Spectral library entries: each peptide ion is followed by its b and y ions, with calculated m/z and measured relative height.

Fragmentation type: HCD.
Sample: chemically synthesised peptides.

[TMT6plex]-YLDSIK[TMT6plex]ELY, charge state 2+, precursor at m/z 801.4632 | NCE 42
(182.081, 2) (y1)
(393.234, 62) (b1)
(506.318, 23) (b2)
(589.863, 13) (b6(2+))
(621.345, 100) (b3)
(654.384, 15) (b7(2+))
(708.377, 53) (b4)
(710.926, 2) (b8(2+))
(781.466, 23) (y4)
(821.461, 18) (b5)
(894.550, 3) (y5)
(981.582, 13) (y6)
(1096.609, 5) (y7)
(1209.693, 4) (y8)

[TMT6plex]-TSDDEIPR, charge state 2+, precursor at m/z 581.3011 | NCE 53
(175.119, 87) (y1)
(272.172, 55) (y2)
(331.218, 17) (b1)
(385.256, 15) (y3)
(418.250, 10) (b2)
(514.298, 20) (y4)
(533.277, 45) (b3)
(629.325, 6) (y5)
(648.304, 100) (b4)
(777.346, 13) (b5)

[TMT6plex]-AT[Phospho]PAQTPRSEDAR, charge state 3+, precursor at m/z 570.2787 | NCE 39
(175.119, 10) (y1)
(246.156, 100) (y2)
(301.207, 5) (b1)
(361.183, 2) (y3)
(415.709, 2) (y7(2+))
(482.221, 6) (b2)
(577.258, 2) (y5)
(614.307, 12) (y11(2+))
(650.311, 2) (b4)
(732.340, 3) (b11(2+))
(733.359, 3) (y6)

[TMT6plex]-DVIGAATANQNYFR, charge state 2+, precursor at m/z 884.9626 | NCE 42
(175.119, 20) (y1)
(322.187, 5) (y2)
(345.197, 100) (b1)
(444.266, 34) (b2)
(485.251, 4) (y3)
(557.350, 14) (b3)
(599.294, 4) (y4)
(614.371, 15) (b4)
(685.408, 18) (b5)
(727.352, 3) (y5)
(756.445, 11) (b6)
(841.395, 2) (y6)
(857.493, 4) (b7)
(912.432, 3) (y7)
(928.530, 2) (b8)
(1013.480, 1) (y8)
(1042.573, 2) (b9)
(1084.517, 1) (y9)
(1155.554, 1) (y10)
(1212.576, 5) (y11)
(1325.660, 3) (y12)
(1424.728, 3) (y13)

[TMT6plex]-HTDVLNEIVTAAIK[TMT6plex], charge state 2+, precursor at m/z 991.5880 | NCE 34
(367.229, 43) (b1)
(376.276, 100) (y1)
(468.277, 17) (b2)
(489.360, 44) (y2)
(519.775, 17) (b7(2+))
(560.397, 35) (y3)
(576.317, 15) (b8(2+))
(583.304, 95) (b3)
(625.851, 8) (b9(2+))
(631.434, 25) (y4)
(676.375, 6) (b10(2+))
(682.372, 36) (b4)
(732.482, 36) (y5)
(747.412, 5) (b12(2+))
(795.456, 26) (b5)
(831.550, 28) (y6)
(909.499, 15) (b6)
(944.634, 15) (y7)
(1038.542, 26) (b7)
(1073.677, 9) (y8)
(1151.626, 19) (b8)
(1187.720, 14) (y9)
(1300.804, 15) (y10)
(1351.742, 4) (b10)
(1399.872, 11) (y11)
(1422.779, 5) (b11)
(1493.816, 7) (b12)
(1606.900, 6) (b13)
(1615.947, 6) (y13)

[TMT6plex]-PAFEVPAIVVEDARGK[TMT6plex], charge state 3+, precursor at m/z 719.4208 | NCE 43
(295.203, 3) (y3(2+))
(327.223, 2) (b1)
(330.721, 100) (y4(2+))
(376.276, 16) (y1)
(388.235, 12) (y5(2+))
(398.260, 33) (b2)
(433.297, 36) (y2)
(452.756, 2) (y6(2+))
(545.328, 23) (b3)
(551.825, 3) (y8(2+))
(589.398, 2) (y3)
(608.367, 3) (y9(2+))
(643.885, 2) (y10(2+))
(660.435, 40) (y4)
(674.371, 74) (b4)
(692.411, 30) (y11(2+))
(741.946, 6) (y12(2+))
(773.440, 47) (b5)
(775.462, 8) (y5)
(806.467, 2) (y13(2+))
(862.483, 2) (b14(2+))
(870.492, 4) (b6)
(880.001, 2) (y14(2+))
(904.505, 5) (y6)
(915.520, 2) (y15(2+))
(941.529, 19) (b7)
(1003.573, 8) (y7)
(1054.613, 7) (b8)
(1102.642, 8) (y8)
(1153.682, 2) (b9)
(1215.726, 4) (y9)
(1286.763, 3) (y10)
(1383.816, 29) (y11)
(1482.884, 3) (y12)
(1611.927, 1) (y13)

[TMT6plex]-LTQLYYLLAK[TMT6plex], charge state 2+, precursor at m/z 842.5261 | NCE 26
(343.254, 96) (b1)
(376.276, 90) (y1)
(444.302, 44) (b2)
(447.313, 100) (y2)
(560.397, 74) (y3)
(572.361, 58) (b3)
(673.481, 58) (y4)
(685.445, 86) (b4)
(836.544, 74) (y5)
(848.508, 71) (b5)
(999.608, 76) (y6)
(1011.571, 53) (b6)
(1112.692, 32) (y7)
(1124.655, 57) (b7)
(1237.739, 50) (b8)
(1240.750, 26) (y8)
(1308.776, 39) (b9)
(1341.798, 61) (y9)

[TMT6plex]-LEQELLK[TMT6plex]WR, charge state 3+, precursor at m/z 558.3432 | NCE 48
(175.119, 100) (y1)
(343.254, 71) (b1)
(359.732, 3) (y3(2+))
(361.198, 29) (y2)
(416.274, 6) (y4(2+))
(472.297, 98) (b2)
(472.816, 18) (y5(2+))
(537.337, 3) (y6(2+))
(600.355, 73) (b3)
(601.366, 23) (y7(2+))
(656.916, 9) (b7(2+))
(665.888, 12) (y8(2+))
(718.456, 10) (y3)
(729.398, 95) (b4)
(749.955, 6) (b8(2+))
(831.540, 10) (y4)
(842.482, 34) (b5)
(944.624, 8) (y5)
(955.566, 12) (b6)
(1073.667, 7) (y6)
(1201.725, 3) (y7)

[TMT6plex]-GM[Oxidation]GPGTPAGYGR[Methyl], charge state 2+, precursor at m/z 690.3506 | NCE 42
(189.135, 58) (y1)
(246.156, 12) (y2)
(287.192, 55) (b1)
(409.219, 4) (y3)
(434.227, 8) (b2)
(445.230, 4) (y9(2+))
(466.241, 14) (y4)
(491.249, 11) (b3)
(537.278, 6) (y5)
(547.258, 4) (y11(2+))
(634.331, 100) (y6)
(645.323, 7) (b5)
(735.378, 11) (y7)
(746.370, 14) (b6)
(792.400, 5) (y8)
(889.453, 37) (y9)
(946.474, 52) (y10)
(971.482, 6) (b9)